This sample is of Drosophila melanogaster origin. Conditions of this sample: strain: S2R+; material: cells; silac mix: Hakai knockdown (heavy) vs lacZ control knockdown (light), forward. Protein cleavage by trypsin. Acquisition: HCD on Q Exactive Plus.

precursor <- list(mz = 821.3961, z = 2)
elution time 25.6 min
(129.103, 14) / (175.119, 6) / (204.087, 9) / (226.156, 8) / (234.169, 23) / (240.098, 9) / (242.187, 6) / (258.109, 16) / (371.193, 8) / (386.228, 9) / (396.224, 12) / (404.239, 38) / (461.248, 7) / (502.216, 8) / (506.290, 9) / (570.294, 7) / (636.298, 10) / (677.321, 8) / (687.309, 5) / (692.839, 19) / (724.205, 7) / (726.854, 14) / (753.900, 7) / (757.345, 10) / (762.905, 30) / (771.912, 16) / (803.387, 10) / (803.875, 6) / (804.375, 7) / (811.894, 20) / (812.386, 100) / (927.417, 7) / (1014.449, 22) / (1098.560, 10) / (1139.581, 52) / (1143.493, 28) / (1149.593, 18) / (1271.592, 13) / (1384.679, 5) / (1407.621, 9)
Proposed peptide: EQLKESSYSETGQR, probability 90%
Modifications: none
Elemental formula: C67H108N20O28
Cleavages seen: 8 of 13
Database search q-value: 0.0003
Protein: LD45266p (Dmel\CG1575, Q9W3K4)
Location: 43-56
Neutral mass: 1640.778 Da
Fragment annotation: 175.119 y1, 240.098 b2-H2O, 242.187 internal LK, 258.109 b2, 371.193 b3, 461.248 y4, 636.298 y11++, 677.321 y6, 692.839 y12++, 812.386 prec-H2O++, 927.417 y8, 1014.449 y9, 1143.493 y10, 1271.592 y11, 1384.679 y12